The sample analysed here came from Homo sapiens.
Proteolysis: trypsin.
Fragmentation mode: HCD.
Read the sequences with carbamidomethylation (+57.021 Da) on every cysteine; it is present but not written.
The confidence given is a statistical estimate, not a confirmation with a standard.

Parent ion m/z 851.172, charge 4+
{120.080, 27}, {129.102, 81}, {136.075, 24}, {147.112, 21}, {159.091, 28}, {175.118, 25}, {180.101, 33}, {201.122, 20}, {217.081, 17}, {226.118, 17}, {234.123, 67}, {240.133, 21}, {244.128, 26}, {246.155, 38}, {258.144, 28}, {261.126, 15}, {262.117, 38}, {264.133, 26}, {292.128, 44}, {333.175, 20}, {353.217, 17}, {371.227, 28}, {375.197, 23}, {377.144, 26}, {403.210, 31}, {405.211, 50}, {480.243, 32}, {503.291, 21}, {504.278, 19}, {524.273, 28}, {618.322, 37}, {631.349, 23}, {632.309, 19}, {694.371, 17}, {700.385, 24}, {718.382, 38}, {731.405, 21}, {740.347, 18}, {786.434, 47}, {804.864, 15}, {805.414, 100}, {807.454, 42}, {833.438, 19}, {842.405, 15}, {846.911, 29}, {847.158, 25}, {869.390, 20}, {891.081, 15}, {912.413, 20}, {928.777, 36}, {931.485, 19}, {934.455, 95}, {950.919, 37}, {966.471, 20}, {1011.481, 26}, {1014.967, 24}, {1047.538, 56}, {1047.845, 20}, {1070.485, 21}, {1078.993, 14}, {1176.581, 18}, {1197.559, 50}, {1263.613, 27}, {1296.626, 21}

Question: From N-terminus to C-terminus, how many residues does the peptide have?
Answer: 28 residues in total.

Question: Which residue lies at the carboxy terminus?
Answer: Arginine, symbol R.

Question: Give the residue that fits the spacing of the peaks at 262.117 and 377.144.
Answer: The difference is 115.027, which corresponds to aspartate (D), residue mass 115.027.

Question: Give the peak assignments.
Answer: 175.12 -> y1 +R; 246.16 -> y2 +A; 375.20 -> y3 +E; 503.29 -> y4 +K; 631.35 -> y5 +Q; 718.38 -> y6 +S; 240.13 -> y6+++; 805.41 -> y7 +S; 403.21 -> y7++; 934.46 -> y8 +E; 1047.54 -> y9 +L; 524.27 -> y9++; 1176.58 -> y10 +E; 1263.61 -> y11 +S; 632.31 -> y11++; 740.35 -> y13++ +SQ[+0.9840]; 804.86 -> y14++ +E; 869.39 -> y15++ +E; 950.92 -> y16++ +Y; 1014.97 -> y17++ +K; 1078.99 -> y18++ +Q; 891.08 -> y22+++; 928.78 -> y23+++ +L; 966.47 -> y24+++ +I; 262.12 -> b2 +NF; 377.14 -> b3 +D; 618.32 -> b5 +KI; 731.41 -> b6 +L; 931.49 -> b8 +AE; 1070.49 -> y18-NH3++; 234.12 -> a2; 846.91 -> prec-NH3++++; 217.08 -> internal ES; 244.13 -> internal DK; 258.14 -> internal KE; 504.28 -> internal FDKI; 120.08 -> imm F; 136.08 -> imm Y; 159.09 -> imm W; 847.16 -> prec-NH3++++ M+1

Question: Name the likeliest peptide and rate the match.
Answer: NFDKILAEWKQKYEESQ[+0.9840]SELESSQKEAR, high

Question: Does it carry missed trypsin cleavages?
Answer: Number missed: 4, directly after K4, K10, K12 and K25.